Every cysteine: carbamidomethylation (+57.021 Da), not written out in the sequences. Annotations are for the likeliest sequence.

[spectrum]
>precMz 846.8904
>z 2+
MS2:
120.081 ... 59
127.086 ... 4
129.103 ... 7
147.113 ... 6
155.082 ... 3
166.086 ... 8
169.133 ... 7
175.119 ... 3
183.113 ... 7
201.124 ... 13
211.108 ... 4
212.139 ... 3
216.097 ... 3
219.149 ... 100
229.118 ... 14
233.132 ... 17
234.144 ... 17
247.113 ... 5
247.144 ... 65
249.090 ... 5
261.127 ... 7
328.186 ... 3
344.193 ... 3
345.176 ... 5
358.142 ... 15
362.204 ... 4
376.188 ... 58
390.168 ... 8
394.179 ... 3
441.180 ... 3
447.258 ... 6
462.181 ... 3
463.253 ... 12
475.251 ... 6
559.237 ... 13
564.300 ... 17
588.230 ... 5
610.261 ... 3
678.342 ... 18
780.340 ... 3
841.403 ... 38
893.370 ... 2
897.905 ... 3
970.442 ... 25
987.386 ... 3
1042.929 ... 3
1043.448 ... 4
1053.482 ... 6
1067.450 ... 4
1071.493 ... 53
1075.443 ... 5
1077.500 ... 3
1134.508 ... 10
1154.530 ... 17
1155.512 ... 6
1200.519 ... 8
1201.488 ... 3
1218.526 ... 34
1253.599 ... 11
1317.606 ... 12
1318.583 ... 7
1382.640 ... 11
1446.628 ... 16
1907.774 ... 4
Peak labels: [(147.11, "y1 +K"), (234.14, "y2 +S"), (362.20, "y3 +Q"), (463.25, "y4 +T"), (564.30, "y5 +T"), (678.34, "y6 +N"), (841.40, "y7 +Y"), (970.44, "y8 +E"), (1071.49, "y9 +T"), (1218.53, "y10 +M[Oxidation]"), (1317.61, "y11 +V"), (1446.63, "y12 +E"), (247.14, "b2 +FV"), (376.19, "b3 +E"), (475.25, "b4 +V"), (129.10, "y1-H2O"), (344.19, "y3-H2O"), (345.18, "y3-NH3"), (1053.48, "y9-H2O"), (1154.53, "y10-CH4SO"), (1200.52, "y10-H2O"), (1201.49, "y10-NH3"), (1253.60, "y11-CH4SO"), (1382.64, "y12-CH4SO"), (219.15, "a2"), (447.26, "a4"), (201.12, "int. VE-CO"), (211.11, "int. VE-H2O"), (216.10, "int. NT"), (229.12, "int. VE"), (247.11, "int. VM[Oxidation]"), (249.09, "int. M[Oxidation]T"), (328.19, "int. VEV"), (120.08, "imm(F)")]
Best hit: FVEVM[Oxidation]TEYNTTQSK, 99%
PTMs: oxidation on M5
Elemental formula: C73H113N17O27S
Mass error: -3.0 ppm
Matched intensity: 80%
Backbone bonds with an ion: 12 of 13
Protein match: Syntaxin-1B (stx1b, Q9I9P6)
Position in protein: 126-139
Species: Danio rerio
Observed mass: 1691.766 Da

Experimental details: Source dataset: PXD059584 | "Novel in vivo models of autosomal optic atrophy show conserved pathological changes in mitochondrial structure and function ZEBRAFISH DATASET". The sample material stems from Danio rerio. The sample: material: larval heads. Protease used: trypsin. Run on Q Exactive. Fragment peaks have been charge-reduced to 1+ wherever their charge could be determined.